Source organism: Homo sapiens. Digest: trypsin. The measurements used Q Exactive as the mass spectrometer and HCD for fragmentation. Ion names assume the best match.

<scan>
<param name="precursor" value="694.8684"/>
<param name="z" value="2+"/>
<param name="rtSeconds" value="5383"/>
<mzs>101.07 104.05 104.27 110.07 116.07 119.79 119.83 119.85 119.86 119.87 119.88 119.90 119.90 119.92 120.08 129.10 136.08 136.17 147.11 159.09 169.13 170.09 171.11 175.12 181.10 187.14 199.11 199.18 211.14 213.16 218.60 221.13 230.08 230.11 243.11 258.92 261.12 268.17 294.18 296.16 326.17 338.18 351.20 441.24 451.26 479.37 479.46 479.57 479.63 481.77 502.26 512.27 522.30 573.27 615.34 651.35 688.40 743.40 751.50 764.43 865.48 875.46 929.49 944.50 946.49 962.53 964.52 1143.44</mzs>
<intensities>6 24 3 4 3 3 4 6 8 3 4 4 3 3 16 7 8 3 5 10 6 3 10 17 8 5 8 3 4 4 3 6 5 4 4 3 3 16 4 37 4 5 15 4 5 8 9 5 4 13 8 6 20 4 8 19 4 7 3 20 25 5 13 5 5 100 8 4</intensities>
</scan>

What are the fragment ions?
175.12 -> y1 +R; 338.18 -> y2 +Y; 451.26 -> y3 +L; 522.30 -> y4 +A; 651.35 -> y5 +E; 764.43 -> y6 +L; 865.48 -> y7 +T; 962.53 -> y8 +P; 481.77 -> y8++; 296.16 -> b3 +[Gln->pyro-Glu]-QAL; 268.17 -> a3; 171.11 -> internal-PT-CO; 181.10 -> internal-PT-H2O; 199.11 -> internal-PT; 512.27 -> internal-PTLEA; 101.07 -> imm. Q; 104.05 -> imm. M; 136.08 -> imm. Y

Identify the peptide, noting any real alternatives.
* [Gln->pyro-Glu]-QALMPTLEALYR, confident, 99%
Looks chimeric with: DNTQLLINQLWQLPTER, 3+, precursor 694.71. Ions: 230.08 -> b2; 502.26 -> y4; 615.34 -> y5; 743.40 -> y6; 929.49 -> y7